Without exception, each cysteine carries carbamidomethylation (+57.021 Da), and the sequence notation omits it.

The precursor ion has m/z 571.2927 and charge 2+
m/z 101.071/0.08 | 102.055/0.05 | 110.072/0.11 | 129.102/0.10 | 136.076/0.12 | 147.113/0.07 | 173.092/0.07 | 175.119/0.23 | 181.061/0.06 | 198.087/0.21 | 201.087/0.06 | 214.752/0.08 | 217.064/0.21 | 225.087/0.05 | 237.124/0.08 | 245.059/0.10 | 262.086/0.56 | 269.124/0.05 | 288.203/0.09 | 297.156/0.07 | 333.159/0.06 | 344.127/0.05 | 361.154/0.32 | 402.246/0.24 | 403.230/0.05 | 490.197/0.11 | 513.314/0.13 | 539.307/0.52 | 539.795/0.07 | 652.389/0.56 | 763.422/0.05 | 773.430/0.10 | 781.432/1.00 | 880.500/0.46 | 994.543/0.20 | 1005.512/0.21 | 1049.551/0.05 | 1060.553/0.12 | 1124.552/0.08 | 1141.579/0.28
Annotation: imm(E) = 102.06, imm(H) = 110.07, y1 = 175.12, b2-CH4SO = 198.09, b2-NH3 = 245.06, b2 = 262.09, y2 = 288.20, b3-CH4SO = 297.16, a3 = 333.16, b3-NH3 = 344.13, b3 = 361.15, y3 = 402.25, b4 = 490.20, y4 = 539.31, y5 = 652.39, y6-H2O = 763.42, y6 = 781.43, y7 = 880.50, y8 = 994.54, precursor = 1141.58
Top hit: M(ox)NVELHNIR (99%)
PTMs: oxidation on M1
Elemental formula: C47H80N16O15S
Calculated mass: 1140.5710 Da
Mass error: -0.1 ppm
Explained intensity: 74%
Bonds covered: 8 of 8
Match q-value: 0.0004
Neutral mass: 1140.571 Da
Order not fixed by the main ion series: none

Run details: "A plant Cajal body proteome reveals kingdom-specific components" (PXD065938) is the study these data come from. Source organism: Nicotiana benthamiana. Proteins were subjected to digestion with trypsin. Processing: isotope clusters collapsed and converted to charge 1; other peaks left as measured.